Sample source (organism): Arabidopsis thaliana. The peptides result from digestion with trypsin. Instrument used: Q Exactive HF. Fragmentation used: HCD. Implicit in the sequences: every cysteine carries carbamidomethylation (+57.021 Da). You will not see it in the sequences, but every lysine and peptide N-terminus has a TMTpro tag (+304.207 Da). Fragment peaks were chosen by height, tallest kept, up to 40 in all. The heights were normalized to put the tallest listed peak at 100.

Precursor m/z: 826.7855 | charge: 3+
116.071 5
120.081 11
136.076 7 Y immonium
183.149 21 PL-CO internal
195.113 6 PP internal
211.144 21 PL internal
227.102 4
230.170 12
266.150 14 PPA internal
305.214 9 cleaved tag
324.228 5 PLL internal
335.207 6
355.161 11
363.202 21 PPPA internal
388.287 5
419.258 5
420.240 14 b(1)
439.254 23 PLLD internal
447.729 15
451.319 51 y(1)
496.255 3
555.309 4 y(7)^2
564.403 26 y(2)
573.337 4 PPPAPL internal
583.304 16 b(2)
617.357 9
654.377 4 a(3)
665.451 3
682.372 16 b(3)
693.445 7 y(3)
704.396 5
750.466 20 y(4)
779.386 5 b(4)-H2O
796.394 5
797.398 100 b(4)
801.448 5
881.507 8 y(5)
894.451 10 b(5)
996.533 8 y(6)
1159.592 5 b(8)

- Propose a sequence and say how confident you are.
  DYVDPPPAPLLDMGELK (confidence 99%)

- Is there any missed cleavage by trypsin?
  Zero.

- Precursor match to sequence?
  Error -1.1 ppm vs. calculated m/z 826.7864.

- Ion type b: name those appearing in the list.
  b1, b2, b3, b4, b5 and b8.